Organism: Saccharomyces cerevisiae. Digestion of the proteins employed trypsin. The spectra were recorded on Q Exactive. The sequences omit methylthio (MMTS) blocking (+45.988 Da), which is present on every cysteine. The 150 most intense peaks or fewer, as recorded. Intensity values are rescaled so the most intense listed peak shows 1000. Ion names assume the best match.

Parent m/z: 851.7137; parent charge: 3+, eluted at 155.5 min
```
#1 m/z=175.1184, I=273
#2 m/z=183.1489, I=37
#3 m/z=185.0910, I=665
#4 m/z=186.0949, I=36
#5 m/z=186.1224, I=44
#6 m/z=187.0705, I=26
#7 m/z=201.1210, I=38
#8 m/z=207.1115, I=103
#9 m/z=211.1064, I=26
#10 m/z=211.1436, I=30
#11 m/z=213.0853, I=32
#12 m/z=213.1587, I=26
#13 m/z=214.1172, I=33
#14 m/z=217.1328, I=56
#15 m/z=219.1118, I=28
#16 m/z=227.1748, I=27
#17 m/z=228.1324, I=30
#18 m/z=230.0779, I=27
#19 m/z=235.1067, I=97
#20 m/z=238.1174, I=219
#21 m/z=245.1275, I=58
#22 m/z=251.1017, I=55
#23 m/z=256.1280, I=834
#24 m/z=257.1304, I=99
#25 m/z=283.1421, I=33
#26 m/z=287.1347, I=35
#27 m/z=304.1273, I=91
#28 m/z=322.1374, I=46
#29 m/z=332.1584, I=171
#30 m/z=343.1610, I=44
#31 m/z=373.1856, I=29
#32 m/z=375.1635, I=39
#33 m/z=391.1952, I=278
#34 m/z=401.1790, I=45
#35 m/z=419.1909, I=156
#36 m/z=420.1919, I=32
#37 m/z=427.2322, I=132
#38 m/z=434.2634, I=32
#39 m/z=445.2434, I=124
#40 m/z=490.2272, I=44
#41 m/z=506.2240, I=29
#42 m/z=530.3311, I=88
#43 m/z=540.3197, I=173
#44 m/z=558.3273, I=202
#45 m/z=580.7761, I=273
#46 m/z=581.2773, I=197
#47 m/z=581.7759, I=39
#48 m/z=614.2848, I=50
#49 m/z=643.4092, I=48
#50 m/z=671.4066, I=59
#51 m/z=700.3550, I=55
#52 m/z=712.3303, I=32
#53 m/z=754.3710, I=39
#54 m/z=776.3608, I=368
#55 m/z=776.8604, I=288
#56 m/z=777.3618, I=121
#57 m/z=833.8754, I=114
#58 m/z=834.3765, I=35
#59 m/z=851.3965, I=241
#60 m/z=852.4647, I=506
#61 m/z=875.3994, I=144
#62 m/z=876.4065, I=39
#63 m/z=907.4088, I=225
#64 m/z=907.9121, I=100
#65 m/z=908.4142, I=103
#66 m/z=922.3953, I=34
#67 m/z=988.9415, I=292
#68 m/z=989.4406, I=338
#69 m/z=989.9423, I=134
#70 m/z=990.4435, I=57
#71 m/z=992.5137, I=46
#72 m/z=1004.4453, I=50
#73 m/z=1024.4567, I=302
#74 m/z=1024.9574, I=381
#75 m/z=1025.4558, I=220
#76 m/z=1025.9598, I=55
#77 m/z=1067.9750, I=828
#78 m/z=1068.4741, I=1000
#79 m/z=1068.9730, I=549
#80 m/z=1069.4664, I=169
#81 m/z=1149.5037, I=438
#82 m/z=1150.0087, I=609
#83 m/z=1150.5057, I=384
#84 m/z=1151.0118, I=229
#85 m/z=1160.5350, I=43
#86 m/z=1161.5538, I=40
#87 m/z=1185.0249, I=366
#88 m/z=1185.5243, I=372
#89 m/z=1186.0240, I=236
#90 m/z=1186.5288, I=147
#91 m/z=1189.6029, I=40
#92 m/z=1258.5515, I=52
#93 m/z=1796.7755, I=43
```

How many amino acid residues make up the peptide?
It has 21 residues.

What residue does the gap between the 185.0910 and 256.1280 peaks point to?
The residue matching the gap of 71.0370 is alanine (A), residue mass 71.0371.

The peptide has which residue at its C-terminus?
The residue is arginine (R).

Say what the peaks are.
[(175.1184, "y1 +R"), (614.2848, "y4 +FYE"), (875.3994, "y7 +GGF"), (1004.4453, "y8 +E"), (1160.5350, "y9 +R"), (580.7761, "y9++"), (776.3608, "y12++ +YLD"), (833.8754, "y13++ +D"), (907.4088, "y14++ +F"), (988.9415, "y15++ +Y"), (1024.4567, "y16++ +A"), (1067.9750, "y17++ +S"), (1149.5037, "y18++ +Y"), (1185.0249, "y19++ +A"), (185.0910, "b2 +SP"), (256.1280, "b3 +A"), (419.1909, "b4 +Y"), (506.2240, "b5 +S"), (287.1347, "y2-NH3"), (1258.5515, "y10-NH3"), (1796.7755, "y14-NH3"), (238.1174, "b3-H2O"), (401.1790, "b4-H2O"), (228.1324, "a3"), (391.1952, "a4"), (187.0705, "internal EG"), (207.1115, "internal AY-CO"), (235.1067, "internal AY"), (251.1017, "internal YS"), (304.1273, "internal AYS-H2O"), (322.1374, "internal AYS"), (332.1584, "internal PAY"), (490.2272, "internal PAYSA"), (186.0949, "b2 M+1"), (257.1304, "b3 M+1"), (420.1919, "b4 M+1"), (581.2773, "y9++ M+1"), (581.7759, "y9++ M+2"), (776.8604, "y12++ M+1"), (777.3618, "y12++ M+2"), (834.3765, "y13++ M+1"), (876.4065, "y7 M+1"), (907.9121, "y14++ M+1"), (908.4142, "y14++ M+2"), (989.4406, "y15++ M+1"), (989.9423, "y15++ M+2"), (990.4435, "y15++ M+3"), (1024.9574, "y16++ M+1"), (1025.4558, "y16++ M+2"), (1025.9598, "y16++ M+3"), (1068.4741, "y17++ M+1"), (1068.9730, "y17++ M+2"), (1069.4664, "y17++ M+3"), (1150.0087, "y18++ M+1"), (1150.5057, "y18++ M+2"), (1151.0118, "y18++ M+3"), (1185.5243, "y19++ M+1"), (1186.0240, "y19++ M+2"), (1186.5288, "y19++ M+3")]

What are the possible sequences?
SPAYSAYFDYLDREGGFFYER (prob. 99%)